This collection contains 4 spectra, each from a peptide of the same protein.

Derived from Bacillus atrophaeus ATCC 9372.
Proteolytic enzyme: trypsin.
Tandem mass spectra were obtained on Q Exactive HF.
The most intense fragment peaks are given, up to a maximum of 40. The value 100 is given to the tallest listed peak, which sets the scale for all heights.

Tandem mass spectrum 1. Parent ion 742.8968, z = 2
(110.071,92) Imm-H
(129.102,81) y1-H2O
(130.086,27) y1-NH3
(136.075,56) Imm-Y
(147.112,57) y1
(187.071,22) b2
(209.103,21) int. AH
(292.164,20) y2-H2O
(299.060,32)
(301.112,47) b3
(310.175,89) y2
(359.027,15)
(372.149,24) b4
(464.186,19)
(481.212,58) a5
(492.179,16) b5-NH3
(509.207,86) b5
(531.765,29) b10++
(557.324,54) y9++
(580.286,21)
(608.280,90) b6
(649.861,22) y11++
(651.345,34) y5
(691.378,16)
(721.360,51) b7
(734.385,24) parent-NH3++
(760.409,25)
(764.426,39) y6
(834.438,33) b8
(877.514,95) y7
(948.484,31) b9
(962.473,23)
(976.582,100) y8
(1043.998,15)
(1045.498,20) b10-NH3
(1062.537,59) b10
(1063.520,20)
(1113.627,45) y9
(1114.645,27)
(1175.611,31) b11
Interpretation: DANAHVILNNLYK
Confidence in the match: very high, 99%
Other possibilities: none

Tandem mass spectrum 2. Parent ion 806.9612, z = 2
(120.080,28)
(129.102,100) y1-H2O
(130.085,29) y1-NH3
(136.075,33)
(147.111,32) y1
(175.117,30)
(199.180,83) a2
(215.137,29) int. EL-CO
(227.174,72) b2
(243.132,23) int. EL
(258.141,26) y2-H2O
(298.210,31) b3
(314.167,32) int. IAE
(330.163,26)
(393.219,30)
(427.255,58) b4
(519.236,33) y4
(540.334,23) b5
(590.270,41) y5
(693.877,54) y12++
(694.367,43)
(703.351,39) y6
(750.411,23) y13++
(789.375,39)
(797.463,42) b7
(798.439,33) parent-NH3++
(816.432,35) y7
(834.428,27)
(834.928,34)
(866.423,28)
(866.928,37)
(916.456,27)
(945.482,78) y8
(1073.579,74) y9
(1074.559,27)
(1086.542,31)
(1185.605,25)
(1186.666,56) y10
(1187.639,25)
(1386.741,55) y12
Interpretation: LIAELKEILANEEK
Confidence in the match: very high, 99%
Other possibilities: none

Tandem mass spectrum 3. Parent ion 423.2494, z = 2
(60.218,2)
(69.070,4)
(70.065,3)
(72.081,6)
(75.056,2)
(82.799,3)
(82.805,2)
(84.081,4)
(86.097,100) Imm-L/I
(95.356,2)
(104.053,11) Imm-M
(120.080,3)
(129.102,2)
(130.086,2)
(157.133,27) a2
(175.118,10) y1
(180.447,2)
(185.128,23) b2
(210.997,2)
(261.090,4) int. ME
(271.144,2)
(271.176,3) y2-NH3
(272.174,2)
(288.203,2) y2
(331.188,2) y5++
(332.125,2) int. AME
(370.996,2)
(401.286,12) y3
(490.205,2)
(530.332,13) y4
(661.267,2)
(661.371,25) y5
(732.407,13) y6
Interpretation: IAMEILR
Confidence in the match: very high, 99%
Other possibilities: none

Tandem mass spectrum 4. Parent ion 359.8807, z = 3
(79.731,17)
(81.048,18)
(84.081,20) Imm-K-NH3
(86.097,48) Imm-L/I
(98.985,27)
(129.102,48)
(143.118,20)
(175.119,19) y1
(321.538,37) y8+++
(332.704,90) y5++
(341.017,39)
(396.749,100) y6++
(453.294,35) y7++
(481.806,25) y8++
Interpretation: DGLKPVHRR
Confidence in the match: very high, 99%
Other possibilities: none

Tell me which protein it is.
DNA gyrase subunit A (gyrA, A0ABM5M3A3).

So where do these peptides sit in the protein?
DGLKPVHRR (40-48), IAMEILR (131-137), DANAHVILNNLYK (310-322), LIAELKEILANEEK (450-463).

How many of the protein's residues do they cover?
43 of 821 residues, which is 5%.